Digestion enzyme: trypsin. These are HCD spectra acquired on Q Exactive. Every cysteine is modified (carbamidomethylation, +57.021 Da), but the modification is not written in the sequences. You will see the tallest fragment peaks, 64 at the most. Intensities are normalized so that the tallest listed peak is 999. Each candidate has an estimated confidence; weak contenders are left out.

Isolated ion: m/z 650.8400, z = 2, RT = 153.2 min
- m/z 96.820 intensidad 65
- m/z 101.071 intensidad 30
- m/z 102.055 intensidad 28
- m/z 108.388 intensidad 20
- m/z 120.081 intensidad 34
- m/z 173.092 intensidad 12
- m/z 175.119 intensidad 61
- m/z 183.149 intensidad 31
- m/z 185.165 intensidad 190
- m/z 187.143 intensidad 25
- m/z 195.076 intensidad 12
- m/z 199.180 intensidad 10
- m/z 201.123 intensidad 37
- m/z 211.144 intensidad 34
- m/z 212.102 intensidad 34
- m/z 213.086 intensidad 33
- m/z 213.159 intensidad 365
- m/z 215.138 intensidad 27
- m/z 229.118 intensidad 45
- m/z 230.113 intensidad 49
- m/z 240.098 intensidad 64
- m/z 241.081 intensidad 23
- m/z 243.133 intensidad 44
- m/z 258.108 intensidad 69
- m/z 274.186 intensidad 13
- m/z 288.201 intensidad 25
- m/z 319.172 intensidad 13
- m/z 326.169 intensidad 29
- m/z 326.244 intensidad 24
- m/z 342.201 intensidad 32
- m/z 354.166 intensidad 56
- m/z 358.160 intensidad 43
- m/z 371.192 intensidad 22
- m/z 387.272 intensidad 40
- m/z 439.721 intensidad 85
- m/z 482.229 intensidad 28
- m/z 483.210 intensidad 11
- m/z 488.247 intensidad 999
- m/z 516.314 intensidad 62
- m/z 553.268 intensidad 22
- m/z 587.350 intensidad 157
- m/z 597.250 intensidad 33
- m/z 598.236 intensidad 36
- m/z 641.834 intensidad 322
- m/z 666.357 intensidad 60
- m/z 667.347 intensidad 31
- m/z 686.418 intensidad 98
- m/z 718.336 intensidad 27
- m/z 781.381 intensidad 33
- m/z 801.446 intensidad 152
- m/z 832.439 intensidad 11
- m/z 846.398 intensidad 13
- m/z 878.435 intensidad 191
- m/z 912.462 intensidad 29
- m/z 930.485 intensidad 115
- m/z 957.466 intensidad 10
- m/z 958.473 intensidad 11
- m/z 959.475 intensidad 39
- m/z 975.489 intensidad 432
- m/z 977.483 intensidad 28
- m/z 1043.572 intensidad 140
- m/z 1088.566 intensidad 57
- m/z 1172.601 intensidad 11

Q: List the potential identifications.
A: QELEDVAELVR
Certainty: firm

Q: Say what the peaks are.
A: 101.071 = a(1); 102.055 = immonium E; 175.119 = y(1); 230.113 = a(2); 240.098 = b(2)-H2O; 241.081 = b(2)-NH3; 258.108 = b(2); 274.186 = y(2); 342.201 = ELV internal; 354.166 = b(3)-NH3; 358.160 = LED internal; 371.192 = b(3); 387.272 = y(3); 482.229 = b(4)-H2O; 483.210 = b(4)-NH3; 516.314 = y(4); 587.350 = y(5); 597.250 = b(5)-H2O; 598.236 = b(5)-NH3; 641.834 = prec-H2O++; 686.418 = y(6); 801.446 = y(7); 930.485 = y(8); 1043.572 = y(9)
Apparently also in the isolation window: LVIPPDLAYGSR (2+, m/z 650.87): 213.159 = b(2); 319.172 = y(3); 326.244 = b(3); 553.268 = y(5); 666.357 = y(6); 781.381 = y(7); 878.435 = y(8); 975.489 = y(9); 1088.566 = y(10)